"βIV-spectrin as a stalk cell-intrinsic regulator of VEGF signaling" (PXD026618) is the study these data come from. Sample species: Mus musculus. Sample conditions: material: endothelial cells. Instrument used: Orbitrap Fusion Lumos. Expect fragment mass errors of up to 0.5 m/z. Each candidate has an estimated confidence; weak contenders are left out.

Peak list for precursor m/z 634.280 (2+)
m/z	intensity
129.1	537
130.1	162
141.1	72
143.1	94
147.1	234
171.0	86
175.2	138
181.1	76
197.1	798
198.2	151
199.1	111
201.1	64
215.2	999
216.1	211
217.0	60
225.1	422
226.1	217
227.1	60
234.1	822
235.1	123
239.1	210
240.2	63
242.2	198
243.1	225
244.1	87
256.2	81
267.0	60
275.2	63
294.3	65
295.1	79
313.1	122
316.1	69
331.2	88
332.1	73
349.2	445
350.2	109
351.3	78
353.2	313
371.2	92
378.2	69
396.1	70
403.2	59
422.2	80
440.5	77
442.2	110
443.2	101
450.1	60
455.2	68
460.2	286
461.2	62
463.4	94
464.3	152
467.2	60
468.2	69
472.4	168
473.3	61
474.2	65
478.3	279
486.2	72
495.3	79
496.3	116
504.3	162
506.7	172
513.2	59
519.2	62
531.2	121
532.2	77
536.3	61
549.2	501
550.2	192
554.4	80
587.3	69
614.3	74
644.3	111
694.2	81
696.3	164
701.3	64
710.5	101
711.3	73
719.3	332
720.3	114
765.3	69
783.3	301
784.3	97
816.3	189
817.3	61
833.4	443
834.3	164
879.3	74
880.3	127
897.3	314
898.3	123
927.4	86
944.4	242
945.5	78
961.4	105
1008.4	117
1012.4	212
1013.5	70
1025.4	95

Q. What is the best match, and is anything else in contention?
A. ELQNSM(+15.99)AEDSK (very high)

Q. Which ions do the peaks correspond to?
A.
y1: 147.1
y2: 234.1
y3: 349.2
y4: 478.3
y5: 549.2
y5^2: 275.2
y6: 696.3
y7: 783.3
y8: 897.3
y9: 1025.4
y9^2: 513.2
b2: 243.1
b3: 371.2
b6: 719.3
y1-H2O: 129.1
y3-H2O: 331.2
y4-H2O: 460.2
y5-H2O: 531.2
y7-H2O: 765.3
y8-H2O: 879.3
y8-NH3: 880.3
y9-NH3: 1008.4
b2-H2O: 225.1
b3-H2O: 353.2
b4-H2O: 467.2
b4-NH3: 468.2
b6-H2O: 701.3
a2: 215.2
y3 M+1: 350.2
y5 M+1: 550.2
b6 M+1: 720.3
y7 M+1: 784.3
y8 M+1: 898.3